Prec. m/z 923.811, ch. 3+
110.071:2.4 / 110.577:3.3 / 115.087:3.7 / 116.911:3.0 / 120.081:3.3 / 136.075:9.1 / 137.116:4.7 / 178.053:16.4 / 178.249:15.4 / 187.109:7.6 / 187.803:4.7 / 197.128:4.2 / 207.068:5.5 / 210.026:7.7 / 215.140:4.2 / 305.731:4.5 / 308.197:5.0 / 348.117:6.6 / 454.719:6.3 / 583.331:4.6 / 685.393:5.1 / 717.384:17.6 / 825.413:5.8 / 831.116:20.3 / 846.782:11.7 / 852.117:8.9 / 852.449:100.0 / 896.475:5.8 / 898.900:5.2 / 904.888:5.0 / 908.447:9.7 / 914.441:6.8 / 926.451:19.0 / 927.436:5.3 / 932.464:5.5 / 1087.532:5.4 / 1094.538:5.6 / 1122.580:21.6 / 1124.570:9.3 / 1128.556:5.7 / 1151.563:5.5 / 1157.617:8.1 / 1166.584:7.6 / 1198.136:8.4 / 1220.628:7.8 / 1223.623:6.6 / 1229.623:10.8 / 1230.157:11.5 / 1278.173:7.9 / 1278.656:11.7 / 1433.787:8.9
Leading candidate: DVPPLSETEATPVPIK(+8.01)DM(+15.99)EIAQTQK(+8.01)
Est. probability: 90%
Runners-up: nothing close
Mods: a heavy SILAC label on K16, oxidation on M18 and a heavy SILAC label on K25
Elemental formula: C107[13C]12H197N25[15N]4O43S
Monoisotopic mass: 2768.4125 Da
Explained intensity: 39%
Protein match: Microtubule-associated protein 4 (MAP4, P27816)
Position in protein: 575-599
Organism: Homo sapiens
Interpreted peaks:
137.116 → y1-18
187.109 → a2
583.331 → y5
717.384 → y12^2
852.449 → y23^3
1087.532 → y9
1124.570 → y20^2
1220.628 → y22-18^2
1223.623 → y10
1229.623 → y22^2
1278.173 → y23^2
1433.787 → y12

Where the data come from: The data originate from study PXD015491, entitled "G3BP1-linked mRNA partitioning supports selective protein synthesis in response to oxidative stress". The sample material stems from Homo sapiens. The study asks how the stress granule nucleator G3BP1 partitions mRNAs and proteins under arsenite-induced oxidative stress in prostate cancer PC-3 cells. For proteomics, APEX proximity labelling compared heavy SILAC cells expressing APEX-G3BP1 with light SILAC cells expressing empty APEX vector, with or without arsenite. Biotinylated proteins were pulled down with streptavidin and the light and heavy samples were mixed per run. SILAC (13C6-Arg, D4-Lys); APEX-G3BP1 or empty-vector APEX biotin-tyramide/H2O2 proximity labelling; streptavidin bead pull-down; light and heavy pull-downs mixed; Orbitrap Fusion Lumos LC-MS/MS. Protease for the digest: trypsin. Instrument: Orbitrap Fusion Lumos, HCD.